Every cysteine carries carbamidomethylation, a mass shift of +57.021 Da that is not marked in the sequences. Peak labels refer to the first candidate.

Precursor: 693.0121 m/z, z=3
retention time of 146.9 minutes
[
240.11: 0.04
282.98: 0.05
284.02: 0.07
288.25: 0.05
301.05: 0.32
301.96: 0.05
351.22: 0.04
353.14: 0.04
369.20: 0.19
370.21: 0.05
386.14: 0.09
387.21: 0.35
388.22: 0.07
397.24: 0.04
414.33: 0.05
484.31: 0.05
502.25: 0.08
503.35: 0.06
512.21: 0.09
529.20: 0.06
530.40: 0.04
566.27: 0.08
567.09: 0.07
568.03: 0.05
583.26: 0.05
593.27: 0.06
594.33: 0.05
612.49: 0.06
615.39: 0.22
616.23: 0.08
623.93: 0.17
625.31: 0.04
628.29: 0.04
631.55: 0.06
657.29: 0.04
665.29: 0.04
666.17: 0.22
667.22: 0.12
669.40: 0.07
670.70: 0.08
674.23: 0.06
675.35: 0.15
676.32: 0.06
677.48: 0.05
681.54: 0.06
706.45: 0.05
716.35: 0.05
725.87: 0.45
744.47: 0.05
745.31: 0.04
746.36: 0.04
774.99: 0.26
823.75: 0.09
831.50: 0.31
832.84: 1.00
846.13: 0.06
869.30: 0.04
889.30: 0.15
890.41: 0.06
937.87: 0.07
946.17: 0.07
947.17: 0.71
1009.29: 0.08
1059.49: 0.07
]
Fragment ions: {"y15++": 832.84, "y3": 387.21, "b3": 301.05, "y7": 831.50, "b6": 666.17, "y5": 615.39, "y3-H2O": 369.20, "b12++": 623.93, "y16++": 889.30, "y15-NH3++ or y15-H2O++": 823.75, "a4": 386.14, "b11++": 566.27, "y4": 502.25, "y5 iso1": 616.23, "y9": 1059.49, "y3 iso1": 388.22, "y6": 744.47, "y2": 288.25, "y13++": 706.45}
Matches:
1. ANDIDVPAALIDSEIDVLR with a calcium ion in place of two protons (+37.947 Da) (unlocalised) (probable)
Organism: Escherichia coli
Observed mass: 2076.014 Da

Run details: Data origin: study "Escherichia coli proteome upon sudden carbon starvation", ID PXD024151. Species: Escherichia coli. Proteins were subjected to digestion with trypsin. These are CID spectra acquired on LTQ Orbitrap Elite. Fragment m/z values are accurate only to about 0.5.